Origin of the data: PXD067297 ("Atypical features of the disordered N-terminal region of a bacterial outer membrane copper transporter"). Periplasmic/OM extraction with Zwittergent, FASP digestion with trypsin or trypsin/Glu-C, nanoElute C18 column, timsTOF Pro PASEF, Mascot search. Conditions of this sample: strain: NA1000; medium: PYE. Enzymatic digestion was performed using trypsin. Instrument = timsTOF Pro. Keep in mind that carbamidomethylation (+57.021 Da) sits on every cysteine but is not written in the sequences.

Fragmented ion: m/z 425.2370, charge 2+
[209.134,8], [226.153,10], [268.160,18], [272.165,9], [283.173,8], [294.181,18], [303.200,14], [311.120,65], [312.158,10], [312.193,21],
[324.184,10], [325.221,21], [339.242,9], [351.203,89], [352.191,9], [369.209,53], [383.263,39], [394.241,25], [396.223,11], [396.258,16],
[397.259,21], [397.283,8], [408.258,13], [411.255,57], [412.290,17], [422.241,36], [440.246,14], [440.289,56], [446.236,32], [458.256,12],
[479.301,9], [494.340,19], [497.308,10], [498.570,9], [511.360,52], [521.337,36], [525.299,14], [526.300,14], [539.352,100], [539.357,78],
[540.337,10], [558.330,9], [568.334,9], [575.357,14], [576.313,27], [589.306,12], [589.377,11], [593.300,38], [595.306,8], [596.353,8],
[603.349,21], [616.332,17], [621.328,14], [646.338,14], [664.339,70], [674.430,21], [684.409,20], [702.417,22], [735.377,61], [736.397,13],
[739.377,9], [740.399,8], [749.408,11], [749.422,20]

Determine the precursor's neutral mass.
Computed: 848.459 Da. Method: (m/z − 1.00728) × 2.

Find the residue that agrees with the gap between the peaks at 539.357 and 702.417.
gap=163.060; residue=tyrosine (Y); residue mass=163.063

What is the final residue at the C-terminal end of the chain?
That is glutamate (E).

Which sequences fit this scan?
* KPTLVYE (85%)

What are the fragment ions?
226.153 is b2, 311.120 is y2, 412.290 is a4, 440.289 is b4, 511.360 is a5, 521.337 is b5-18, 539.357 is b5, 684.409 is b6-18, 702.417 is b6

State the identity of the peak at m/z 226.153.
m/z 226.153 = b2; the first 2 residues (KP), charge 1+.

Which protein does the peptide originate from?
Outer membrane protein assembly factor BamD (bamD, Q9A6U9), residues 31 to 37.

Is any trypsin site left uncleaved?
There are none.